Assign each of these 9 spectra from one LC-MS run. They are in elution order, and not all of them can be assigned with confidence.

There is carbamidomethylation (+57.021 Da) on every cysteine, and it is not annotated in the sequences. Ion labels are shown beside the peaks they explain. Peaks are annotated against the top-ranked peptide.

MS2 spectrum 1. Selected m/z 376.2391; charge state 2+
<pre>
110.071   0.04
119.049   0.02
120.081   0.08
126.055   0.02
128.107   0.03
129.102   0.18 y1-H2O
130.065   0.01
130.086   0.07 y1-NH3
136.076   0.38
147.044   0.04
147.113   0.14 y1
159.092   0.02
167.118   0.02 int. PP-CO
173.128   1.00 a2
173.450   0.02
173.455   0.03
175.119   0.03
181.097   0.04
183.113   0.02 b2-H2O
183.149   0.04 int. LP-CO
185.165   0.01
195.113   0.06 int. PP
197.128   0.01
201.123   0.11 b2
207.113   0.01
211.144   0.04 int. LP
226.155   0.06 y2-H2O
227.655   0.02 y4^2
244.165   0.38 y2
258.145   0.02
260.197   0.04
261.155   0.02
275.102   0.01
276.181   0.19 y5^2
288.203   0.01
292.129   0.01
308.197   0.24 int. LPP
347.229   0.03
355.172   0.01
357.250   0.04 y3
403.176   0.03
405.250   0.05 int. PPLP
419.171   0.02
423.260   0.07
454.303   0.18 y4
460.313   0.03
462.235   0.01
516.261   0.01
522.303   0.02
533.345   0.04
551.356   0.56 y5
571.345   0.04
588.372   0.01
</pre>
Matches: {"SLPPLPK": "strong, 90%"}
Calculated mass: 750.4640 Da
Explained intensity: 73%
Bonds covered: 5 of 6

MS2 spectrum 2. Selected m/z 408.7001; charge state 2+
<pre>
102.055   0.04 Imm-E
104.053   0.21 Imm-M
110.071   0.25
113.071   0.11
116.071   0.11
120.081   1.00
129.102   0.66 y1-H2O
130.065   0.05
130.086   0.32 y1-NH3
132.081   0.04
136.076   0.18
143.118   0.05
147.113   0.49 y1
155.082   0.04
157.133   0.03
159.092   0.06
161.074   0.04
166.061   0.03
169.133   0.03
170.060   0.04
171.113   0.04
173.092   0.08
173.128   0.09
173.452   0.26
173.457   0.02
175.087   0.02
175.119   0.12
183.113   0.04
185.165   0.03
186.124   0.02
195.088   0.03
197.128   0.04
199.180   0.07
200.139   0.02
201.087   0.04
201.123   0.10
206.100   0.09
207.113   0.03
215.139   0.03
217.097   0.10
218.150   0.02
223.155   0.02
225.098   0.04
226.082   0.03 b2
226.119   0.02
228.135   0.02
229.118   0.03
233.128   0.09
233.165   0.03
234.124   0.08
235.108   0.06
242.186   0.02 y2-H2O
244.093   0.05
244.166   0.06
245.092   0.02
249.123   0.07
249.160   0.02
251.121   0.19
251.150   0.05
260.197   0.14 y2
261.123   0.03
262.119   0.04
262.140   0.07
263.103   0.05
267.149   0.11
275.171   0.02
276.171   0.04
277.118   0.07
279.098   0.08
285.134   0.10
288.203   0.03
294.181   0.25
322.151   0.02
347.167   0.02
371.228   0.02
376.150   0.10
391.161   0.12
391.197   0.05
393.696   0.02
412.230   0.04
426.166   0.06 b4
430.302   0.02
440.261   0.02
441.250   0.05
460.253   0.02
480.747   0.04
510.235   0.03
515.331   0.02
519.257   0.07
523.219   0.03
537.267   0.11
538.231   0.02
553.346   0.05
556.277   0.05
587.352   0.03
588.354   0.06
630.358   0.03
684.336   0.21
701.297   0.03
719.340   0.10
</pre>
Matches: {"(pyro)-QNEAMIK": "weak, 50%"}

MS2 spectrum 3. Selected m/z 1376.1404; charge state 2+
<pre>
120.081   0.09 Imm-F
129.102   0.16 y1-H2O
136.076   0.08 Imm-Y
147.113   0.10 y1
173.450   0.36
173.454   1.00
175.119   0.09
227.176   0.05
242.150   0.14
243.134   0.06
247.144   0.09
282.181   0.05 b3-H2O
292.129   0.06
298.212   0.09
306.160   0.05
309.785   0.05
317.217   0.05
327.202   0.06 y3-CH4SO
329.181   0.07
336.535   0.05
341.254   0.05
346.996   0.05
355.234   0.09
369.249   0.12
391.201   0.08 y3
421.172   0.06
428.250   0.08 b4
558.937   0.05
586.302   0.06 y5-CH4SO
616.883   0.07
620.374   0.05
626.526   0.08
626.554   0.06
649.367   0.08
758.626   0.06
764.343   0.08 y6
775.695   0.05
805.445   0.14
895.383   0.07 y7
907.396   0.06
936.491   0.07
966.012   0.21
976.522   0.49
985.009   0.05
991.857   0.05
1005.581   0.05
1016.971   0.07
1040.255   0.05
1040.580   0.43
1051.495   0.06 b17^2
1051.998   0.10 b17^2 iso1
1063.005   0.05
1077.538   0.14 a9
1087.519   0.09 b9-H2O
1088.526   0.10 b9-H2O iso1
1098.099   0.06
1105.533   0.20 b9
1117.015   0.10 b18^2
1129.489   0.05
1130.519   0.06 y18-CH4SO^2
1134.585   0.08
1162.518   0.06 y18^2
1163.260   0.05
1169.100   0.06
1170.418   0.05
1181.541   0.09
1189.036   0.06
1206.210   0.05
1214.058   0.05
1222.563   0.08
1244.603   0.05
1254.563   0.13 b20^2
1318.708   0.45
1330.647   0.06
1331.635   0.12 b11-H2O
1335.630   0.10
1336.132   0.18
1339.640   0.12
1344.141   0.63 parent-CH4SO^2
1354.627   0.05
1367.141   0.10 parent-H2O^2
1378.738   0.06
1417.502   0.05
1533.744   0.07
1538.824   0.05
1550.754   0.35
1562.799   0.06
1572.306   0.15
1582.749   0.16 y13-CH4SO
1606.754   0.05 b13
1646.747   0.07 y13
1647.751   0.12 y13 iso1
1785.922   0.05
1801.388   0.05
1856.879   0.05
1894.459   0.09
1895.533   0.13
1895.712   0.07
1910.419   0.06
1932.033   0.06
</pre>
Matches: {"VSIQYEFTHPFEQHLMNMQM(ox)PK": "strong, 90%"}
Calculated mass: 2750.2655 Da
Explained intensity: 29%
Bonds covered: 10 of 21

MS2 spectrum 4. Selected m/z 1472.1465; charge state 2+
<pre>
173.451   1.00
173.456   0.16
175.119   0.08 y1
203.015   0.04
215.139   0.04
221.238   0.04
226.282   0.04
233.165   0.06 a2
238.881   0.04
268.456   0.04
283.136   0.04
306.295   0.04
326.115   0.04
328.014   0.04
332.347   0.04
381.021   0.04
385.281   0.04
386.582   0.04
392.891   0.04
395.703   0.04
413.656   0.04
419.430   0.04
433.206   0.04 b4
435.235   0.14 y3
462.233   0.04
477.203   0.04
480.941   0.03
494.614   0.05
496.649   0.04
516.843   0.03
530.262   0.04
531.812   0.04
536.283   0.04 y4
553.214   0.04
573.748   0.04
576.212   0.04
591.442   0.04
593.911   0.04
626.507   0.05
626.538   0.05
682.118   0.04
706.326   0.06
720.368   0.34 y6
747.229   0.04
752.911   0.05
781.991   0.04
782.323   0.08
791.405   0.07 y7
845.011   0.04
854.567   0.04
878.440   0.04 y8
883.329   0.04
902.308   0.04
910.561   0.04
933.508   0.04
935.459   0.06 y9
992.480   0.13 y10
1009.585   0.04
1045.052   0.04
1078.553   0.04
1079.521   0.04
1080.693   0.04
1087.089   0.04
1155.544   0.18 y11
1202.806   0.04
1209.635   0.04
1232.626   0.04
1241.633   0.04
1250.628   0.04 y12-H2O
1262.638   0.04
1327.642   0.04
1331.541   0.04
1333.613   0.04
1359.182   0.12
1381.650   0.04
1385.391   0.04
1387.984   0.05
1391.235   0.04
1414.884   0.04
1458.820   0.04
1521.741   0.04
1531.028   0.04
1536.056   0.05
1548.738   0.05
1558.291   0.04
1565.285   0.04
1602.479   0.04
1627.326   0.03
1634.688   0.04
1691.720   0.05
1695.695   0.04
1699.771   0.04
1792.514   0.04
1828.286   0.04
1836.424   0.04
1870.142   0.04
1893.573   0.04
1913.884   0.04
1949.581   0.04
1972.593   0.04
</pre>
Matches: {"LFGDSM(ox)M(ox)IANATGCSSIYGGSAPSTPYR": "strong, 90%"}
Calculated mass: 2942.2885 Da
Explained intensity: 21%
Bonds covered: 10 of 27

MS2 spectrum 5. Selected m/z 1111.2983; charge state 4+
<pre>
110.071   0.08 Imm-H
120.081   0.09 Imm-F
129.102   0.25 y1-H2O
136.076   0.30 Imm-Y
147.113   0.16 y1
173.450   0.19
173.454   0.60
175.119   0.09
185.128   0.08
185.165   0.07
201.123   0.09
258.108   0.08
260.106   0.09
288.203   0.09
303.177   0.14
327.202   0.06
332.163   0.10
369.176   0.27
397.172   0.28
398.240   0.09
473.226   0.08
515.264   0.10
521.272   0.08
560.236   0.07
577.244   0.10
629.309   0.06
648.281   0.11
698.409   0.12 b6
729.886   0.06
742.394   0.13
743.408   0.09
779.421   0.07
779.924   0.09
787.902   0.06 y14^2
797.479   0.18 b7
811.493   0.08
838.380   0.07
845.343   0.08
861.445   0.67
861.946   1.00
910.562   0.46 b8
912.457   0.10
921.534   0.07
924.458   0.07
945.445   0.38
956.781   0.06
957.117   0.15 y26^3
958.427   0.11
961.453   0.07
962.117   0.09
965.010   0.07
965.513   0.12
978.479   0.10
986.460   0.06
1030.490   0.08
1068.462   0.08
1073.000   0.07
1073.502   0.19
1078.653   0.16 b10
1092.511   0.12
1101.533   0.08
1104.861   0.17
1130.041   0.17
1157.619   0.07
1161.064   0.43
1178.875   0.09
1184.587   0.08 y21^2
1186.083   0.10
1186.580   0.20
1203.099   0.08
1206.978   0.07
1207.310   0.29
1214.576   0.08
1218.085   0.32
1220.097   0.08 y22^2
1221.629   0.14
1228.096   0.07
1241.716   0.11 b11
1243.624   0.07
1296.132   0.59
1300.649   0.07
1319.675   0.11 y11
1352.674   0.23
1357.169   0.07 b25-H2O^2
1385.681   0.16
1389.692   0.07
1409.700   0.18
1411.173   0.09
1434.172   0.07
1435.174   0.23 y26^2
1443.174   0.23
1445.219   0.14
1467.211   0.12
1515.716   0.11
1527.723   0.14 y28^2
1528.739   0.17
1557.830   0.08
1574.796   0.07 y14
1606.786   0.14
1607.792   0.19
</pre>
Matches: {"VKVELEVLPAYM(ox)NAPDAM(ox)ADDAIEIHPGTPNVYFTNHISK": "strong, 90%"}
Calculated mass: 4441.1610 Da
Explained intensity: 19%
Bonds covered: 12 of 39

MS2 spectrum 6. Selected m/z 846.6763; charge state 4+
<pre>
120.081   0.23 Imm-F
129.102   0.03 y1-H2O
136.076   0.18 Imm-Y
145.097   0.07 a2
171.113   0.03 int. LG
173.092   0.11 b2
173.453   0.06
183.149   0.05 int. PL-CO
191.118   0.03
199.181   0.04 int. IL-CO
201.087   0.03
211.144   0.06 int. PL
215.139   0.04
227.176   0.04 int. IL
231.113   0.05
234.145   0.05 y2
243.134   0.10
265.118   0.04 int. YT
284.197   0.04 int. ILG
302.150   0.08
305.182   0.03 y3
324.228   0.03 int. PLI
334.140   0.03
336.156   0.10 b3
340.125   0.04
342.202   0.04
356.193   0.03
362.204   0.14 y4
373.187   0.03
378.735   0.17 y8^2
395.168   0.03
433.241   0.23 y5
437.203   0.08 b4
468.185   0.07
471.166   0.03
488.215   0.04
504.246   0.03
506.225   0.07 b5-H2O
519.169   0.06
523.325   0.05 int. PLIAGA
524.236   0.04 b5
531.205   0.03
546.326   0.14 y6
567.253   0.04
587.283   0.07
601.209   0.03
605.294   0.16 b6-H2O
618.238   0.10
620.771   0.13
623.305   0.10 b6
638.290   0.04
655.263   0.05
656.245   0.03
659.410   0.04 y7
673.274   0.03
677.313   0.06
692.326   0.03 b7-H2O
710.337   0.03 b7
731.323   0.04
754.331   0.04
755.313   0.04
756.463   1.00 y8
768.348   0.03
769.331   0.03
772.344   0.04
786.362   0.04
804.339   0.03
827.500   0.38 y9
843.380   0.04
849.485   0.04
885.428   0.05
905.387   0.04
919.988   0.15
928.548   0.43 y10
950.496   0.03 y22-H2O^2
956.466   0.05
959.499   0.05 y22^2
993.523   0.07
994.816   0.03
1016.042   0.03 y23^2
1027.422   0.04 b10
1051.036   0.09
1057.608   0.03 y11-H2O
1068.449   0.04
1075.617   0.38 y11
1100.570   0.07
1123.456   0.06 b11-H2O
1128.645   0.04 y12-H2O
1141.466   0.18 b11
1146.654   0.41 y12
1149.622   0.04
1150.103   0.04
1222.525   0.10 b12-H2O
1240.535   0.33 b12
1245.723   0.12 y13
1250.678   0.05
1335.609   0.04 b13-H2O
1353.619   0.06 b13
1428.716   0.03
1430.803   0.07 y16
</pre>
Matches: {"TAYTSVSSDDNVILGMGNGAGGAVAFTAPLIAGASK": "very strong, 99%"}
Calculated mass: 3382.6715 Da
Explained intensity: 71%
Bonds covered: 24 of 35

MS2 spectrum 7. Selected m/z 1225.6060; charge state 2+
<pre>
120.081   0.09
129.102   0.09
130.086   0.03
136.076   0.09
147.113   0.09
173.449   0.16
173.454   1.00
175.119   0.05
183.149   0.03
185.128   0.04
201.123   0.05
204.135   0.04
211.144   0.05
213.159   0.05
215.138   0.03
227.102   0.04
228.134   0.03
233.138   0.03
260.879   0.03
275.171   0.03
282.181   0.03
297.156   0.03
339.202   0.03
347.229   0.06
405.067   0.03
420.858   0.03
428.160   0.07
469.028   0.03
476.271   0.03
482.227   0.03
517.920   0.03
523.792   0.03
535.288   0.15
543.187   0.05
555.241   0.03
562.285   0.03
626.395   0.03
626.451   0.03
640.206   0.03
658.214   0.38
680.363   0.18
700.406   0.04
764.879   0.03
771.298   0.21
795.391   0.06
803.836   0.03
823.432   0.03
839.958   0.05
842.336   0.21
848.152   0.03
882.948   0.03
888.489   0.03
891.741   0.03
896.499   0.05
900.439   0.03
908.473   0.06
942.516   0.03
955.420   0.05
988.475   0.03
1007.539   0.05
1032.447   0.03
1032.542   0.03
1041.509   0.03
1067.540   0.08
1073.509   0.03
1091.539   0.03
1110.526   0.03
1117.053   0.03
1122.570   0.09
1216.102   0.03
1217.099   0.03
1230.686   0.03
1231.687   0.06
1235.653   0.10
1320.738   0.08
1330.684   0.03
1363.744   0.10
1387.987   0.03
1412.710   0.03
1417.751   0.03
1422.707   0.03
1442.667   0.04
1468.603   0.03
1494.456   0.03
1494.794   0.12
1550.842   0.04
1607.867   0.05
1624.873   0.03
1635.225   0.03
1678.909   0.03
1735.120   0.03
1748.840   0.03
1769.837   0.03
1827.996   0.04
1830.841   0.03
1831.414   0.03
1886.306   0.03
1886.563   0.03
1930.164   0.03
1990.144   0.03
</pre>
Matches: unknown

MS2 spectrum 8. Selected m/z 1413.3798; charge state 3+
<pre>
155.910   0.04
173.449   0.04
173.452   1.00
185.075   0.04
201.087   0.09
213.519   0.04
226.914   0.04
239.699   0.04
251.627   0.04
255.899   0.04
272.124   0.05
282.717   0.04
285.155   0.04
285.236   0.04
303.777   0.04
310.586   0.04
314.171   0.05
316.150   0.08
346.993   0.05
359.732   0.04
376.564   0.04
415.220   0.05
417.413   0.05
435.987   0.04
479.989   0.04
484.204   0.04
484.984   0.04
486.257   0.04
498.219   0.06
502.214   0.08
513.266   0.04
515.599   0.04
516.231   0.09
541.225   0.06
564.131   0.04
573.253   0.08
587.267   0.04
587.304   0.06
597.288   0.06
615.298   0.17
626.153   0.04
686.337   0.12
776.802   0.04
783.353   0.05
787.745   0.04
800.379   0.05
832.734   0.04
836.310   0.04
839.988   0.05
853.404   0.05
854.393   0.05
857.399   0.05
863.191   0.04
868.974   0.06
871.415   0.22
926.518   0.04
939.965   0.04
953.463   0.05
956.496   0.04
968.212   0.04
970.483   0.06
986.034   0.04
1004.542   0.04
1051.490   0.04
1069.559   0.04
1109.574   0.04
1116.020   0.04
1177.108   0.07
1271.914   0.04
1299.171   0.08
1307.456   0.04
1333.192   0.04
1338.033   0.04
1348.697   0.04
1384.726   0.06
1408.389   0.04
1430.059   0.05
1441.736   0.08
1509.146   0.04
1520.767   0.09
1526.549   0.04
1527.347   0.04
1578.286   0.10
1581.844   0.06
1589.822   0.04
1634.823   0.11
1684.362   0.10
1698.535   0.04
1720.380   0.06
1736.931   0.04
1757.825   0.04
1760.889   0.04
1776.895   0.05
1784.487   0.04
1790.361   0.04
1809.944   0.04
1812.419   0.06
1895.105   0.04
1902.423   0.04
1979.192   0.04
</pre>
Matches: unidentified

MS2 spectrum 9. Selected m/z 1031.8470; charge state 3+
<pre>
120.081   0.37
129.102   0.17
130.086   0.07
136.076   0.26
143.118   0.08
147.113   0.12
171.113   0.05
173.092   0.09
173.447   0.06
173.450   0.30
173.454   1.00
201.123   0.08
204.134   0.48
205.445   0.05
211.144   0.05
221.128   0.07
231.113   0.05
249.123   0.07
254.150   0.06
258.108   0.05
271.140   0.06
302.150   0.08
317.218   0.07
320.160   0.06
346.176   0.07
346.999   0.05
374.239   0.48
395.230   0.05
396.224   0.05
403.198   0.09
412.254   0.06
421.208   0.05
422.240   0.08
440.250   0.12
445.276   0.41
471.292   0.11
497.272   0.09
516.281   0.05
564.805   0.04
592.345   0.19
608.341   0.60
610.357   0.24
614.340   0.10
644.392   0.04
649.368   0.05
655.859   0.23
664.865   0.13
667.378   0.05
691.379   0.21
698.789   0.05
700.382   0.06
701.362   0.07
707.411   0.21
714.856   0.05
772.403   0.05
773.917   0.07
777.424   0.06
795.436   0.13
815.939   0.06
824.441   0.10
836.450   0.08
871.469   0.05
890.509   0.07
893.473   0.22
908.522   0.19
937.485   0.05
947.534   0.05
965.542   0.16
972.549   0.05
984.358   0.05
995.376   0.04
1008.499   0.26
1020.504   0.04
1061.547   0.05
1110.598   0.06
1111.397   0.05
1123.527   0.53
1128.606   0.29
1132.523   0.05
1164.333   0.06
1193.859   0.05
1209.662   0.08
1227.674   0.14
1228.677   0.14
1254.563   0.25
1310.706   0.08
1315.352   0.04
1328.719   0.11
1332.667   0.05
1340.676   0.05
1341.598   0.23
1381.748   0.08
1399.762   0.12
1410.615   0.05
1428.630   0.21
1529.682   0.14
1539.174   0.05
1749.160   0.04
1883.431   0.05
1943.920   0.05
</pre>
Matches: no reliable match

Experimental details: The study covers Sulfurospirillum multivorans and Sulfurospirillum cavolei NBRC 109482. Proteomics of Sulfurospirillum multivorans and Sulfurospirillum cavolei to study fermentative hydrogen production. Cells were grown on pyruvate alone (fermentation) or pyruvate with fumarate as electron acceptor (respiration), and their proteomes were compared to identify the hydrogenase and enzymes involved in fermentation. The sample: material: cells; extract: crude extract, short SDS gel cleanup. Digestion was done with trypsin. Fragmentation was carried out by HCD, with Orbitrap Fusion as the instrument.